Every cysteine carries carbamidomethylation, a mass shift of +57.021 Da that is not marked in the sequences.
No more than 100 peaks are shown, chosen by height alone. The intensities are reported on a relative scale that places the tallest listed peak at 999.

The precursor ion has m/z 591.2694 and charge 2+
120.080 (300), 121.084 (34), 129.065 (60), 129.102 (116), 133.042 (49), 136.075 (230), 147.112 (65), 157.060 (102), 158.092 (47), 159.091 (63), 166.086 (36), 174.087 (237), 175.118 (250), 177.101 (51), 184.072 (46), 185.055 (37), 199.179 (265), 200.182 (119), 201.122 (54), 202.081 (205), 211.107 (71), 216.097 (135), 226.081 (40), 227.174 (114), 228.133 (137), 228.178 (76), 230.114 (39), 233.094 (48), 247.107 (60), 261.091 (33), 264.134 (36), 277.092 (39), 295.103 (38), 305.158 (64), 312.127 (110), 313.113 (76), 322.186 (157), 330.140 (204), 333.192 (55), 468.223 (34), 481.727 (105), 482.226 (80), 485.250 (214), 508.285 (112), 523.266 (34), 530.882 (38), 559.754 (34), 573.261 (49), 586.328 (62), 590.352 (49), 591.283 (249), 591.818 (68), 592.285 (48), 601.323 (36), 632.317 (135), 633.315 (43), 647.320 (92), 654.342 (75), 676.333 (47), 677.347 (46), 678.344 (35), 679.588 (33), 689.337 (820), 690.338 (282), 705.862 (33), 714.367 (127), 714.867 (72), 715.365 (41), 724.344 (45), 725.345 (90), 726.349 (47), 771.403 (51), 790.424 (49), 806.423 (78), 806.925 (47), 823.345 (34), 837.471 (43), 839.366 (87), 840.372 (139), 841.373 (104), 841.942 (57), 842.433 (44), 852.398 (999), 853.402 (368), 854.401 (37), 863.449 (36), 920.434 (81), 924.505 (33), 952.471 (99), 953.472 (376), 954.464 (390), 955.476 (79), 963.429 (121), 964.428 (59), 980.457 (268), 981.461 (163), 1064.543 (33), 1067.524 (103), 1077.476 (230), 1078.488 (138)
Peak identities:
y6 852.398
y5 689.337
y6 iso1 853.402
imm F 120.080
y5 iso1 690.338
y7 980.457
y1 175.118
a2 174.087
imm Y 136.075
y3 485.250
b2 202.081
b3 330.140
y7 iso1 981.461
y2 322.186
y4 632.317
internal-SQ 216.097
y7-NH3 963.429
b3-H2O 312.127
b3-NH3 313.113
y2-NH3 305.158
y7-NH3 iso1 964.428
y1-NH3 158.092
b2-H2O 184.072
y4 iso1 633.315
b2-NH3 185.055
y6 iso2 854.401
imm F iso1 121.084
y3-NH3 468.223
Putative peptide: NSQYGFYFR
Confidence: 0.99
Runners-up: none
Explained intensity: 49%
Bonds covered: 7 of 8
Source protein: DNA mismatch repair proteins mutS family domain-containing protein (msh-2, Q9TXR4)
Location: 488-496

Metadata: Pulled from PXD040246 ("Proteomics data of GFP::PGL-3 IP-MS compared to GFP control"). The sample comes from Caenorhabditis elegans. Experimental condition: material: embryos; treatment: heat stress (26 °C); extract: GFP-Trap immunoprecipitation. Enzyme used for proteolysis: trypsin. Peptides were fragmented with HCD and the spectra were recorded on Orbitrap Exploris 480.